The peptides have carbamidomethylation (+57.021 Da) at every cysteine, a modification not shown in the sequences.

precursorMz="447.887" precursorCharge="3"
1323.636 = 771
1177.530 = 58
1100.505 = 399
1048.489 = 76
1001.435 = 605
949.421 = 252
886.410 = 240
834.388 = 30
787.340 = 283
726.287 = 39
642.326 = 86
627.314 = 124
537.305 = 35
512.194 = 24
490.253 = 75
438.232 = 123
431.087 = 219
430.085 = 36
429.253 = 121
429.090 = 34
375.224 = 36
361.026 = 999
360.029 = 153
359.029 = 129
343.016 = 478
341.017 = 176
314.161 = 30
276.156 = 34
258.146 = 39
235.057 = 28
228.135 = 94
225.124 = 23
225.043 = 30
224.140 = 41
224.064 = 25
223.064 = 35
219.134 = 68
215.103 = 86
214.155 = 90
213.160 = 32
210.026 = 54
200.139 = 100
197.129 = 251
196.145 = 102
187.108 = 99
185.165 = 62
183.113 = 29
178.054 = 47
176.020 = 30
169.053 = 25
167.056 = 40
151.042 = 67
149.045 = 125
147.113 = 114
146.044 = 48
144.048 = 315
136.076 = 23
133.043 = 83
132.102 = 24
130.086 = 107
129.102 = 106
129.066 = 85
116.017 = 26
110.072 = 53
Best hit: QIVDVCHDVEK
Certainty: confident
Calculated mass: 1340.6395 Da
Explained intensity: 37%
Source protein: Probable ATP-dependent RNA helicase DDX5 (DDX5, P17844)
Protein positions: 315-325
Protein's organism: Homo sapiens
Termini: one end was not made by the enzyme
Order not shown by the fragments: Q1-I2
Annotation: 147.113 -> y1 | 276.156 -> y2 | 375.224 -> y3 | 490.253 -> y4 | 627.314 -> y5 | 314.161 -> y5++ | 787.340 -> y6 | 886.410 -> y7 | 1001.435 -> y8 | 1100.505 -> y9 | 129.102 -> y1-H2O | 130.086 -> y1-NH3 | 258.146 -> y2-H2O | 224.140 -> b2-H2O | 225.124 -> b2-NH3 | 438.232 -> b4-H2O | 537.305 -> b5-H2O | 834.388 -> b7-H2O | 949.421 -> b8-H2O | 1048.489 -> b9-H2O | 1177.530 -> b10-H2O | 214.155 -> a2 | 512.194 -> internal DVCH | 110.072 -> Imm-H | 133.043 -> Imm-C(cam)

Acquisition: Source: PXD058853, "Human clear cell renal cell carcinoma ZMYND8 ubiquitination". The sample material stems from Homo sapiens. The study asks how the ubiquitin ligase adaptor SPOP modifies ZMYND8 in clear cell renal cell carcinoma and drives mTOR inhibitor resistance. For this dataset, tagged ZMYND8 was co-expressed with ubiquitin and SPOP in 293T cells and immunopurified (anti-HA or anti-Flag) to map ubiquitination sites. Recorded for this sample: strain: HEK293T; material: cell lysate immunoprecipitate; genotype: overexpression of tagged ZMYND8, ubiquitin and SPOP. Digestion of the proteins employed trypsin. Data acquired on LTQ Orbitrap Elite. Processing: isotope clusters collapsed and converted to charge 1; other peaks left as measured.